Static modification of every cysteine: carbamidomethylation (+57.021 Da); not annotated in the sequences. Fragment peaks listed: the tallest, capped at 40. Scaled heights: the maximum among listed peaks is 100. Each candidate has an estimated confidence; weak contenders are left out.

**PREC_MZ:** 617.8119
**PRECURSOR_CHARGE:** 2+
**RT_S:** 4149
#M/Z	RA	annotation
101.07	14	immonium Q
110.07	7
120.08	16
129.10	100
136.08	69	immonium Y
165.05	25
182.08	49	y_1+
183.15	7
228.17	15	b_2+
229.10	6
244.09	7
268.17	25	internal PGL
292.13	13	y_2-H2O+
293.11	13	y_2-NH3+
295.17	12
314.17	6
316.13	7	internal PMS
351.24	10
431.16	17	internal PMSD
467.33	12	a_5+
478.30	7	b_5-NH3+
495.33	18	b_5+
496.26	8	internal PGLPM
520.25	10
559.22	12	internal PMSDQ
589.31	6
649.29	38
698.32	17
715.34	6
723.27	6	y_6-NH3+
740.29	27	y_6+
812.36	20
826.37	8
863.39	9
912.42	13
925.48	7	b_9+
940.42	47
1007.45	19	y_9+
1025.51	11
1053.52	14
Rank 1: KVPGLPMSDQY, 90%
Calculated monoisotopic mass: 1233.6064 Da
Precursor mass error: +2.3 ppm
Taxon: Homo sapiens
Measured neutral mass: 1233.609 Da
Stretches of unproven order: K1-V2, P3-L5, P6-D9

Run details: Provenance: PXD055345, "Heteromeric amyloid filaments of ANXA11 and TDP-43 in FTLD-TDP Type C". The specimen is from Homo sapiens. Experimental condition: material: prefrontal cortex, sarkosyl-insoluble filament extract; clinical group: FTLD-TDP type C; extract: sarkosyl-insoluble, chymotrypsin digest; fraction: 3. Enzyme used for proteolysis: chymotrypsin. Setup: Q Exactive Plus, HCD.